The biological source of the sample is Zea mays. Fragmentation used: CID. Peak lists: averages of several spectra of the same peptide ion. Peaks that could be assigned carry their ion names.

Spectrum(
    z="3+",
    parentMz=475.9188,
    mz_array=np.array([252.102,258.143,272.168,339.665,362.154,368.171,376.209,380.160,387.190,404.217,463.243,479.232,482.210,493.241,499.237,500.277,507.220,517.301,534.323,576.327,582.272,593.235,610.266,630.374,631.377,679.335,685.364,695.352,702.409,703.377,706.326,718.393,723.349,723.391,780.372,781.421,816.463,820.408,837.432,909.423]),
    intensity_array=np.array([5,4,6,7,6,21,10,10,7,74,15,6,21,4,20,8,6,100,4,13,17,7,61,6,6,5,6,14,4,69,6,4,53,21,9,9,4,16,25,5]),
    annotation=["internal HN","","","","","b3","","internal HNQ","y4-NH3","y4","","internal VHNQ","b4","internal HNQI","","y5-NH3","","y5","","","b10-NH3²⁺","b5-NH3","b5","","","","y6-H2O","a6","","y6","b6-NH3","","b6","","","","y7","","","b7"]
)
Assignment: MVHNQIWISAAR - confident, 99%
Modified residues: none
Intensity explained: 72%
Cleavages seen: 6 of 11